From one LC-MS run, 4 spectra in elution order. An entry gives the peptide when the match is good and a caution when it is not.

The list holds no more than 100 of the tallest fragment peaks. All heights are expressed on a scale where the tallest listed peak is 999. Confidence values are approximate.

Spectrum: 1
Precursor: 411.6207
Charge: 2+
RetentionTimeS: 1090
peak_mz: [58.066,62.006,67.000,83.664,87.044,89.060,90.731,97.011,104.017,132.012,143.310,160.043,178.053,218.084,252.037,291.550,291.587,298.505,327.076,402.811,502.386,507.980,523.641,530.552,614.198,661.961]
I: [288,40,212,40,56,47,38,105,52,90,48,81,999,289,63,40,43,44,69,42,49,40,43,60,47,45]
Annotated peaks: no assignments
Putative IDs: unassigned

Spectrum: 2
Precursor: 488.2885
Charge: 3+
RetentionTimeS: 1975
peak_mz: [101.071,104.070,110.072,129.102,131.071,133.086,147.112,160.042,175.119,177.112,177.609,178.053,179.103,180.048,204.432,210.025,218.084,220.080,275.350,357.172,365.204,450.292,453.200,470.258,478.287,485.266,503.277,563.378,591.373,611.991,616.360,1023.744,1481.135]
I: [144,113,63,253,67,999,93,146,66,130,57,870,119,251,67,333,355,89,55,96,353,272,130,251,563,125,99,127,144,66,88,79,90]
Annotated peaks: y1 = 147.112, y4 = 503.277, y5 = 616.360, b3 = 365.204, b4 = 478.287, b5 = 591.373, y1-H2O = 129.102, y4-H2O = 485.266, a4 = 450.292, a5 = 563.378, internal LENI = 470.258, imm. Q = 101.071, imm. H = 110.072
Putative IDs:
  RHAILQQLENIK 0.99
Calculated monoisotopic mass: 1461.8416 Da

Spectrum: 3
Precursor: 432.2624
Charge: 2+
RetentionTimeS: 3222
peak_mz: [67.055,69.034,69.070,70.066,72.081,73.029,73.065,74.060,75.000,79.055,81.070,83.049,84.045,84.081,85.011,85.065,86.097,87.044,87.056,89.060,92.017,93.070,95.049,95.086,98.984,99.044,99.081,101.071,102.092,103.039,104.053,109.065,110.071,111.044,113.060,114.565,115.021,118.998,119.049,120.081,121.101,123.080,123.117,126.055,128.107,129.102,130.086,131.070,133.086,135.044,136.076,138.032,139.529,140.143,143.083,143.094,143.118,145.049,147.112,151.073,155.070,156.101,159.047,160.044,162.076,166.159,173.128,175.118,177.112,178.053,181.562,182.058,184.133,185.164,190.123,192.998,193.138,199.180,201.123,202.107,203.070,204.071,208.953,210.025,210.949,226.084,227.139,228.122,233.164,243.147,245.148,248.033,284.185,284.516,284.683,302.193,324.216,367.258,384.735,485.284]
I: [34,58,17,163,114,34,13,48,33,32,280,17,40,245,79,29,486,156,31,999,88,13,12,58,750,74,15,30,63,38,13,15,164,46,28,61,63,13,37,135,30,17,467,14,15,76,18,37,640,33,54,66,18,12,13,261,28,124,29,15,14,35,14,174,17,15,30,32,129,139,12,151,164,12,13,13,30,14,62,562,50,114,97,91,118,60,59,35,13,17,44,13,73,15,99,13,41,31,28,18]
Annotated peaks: no assignments
Putative IDs: no peptide assigned

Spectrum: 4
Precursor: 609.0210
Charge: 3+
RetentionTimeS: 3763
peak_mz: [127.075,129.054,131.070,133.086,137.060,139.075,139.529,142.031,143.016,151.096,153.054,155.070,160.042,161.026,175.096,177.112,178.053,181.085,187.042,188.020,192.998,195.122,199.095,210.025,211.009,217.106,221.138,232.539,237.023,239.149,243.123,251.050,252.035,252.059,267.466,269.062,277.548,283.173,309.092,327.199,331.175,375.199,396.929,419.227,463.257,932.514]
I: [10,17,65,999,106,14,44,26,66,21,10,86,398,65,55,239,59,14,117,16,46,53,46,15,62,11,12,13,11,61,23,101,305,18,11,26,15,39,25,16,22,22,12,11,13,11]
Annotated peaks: no assignments
Putative IDs: unidentified

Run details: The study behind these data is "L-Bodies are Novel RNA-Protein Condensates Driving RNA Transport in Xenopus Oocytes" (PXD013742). The biological material was derived from Xenopus laevis. The sample: material: oocyte lysate, cross-linked, size-exclusion void-volume fractions; time: stage II oocyte; treatment: control IgG immunoprecipitation. Digestion enzyme: trypsin. Instrument used: Q Exactive.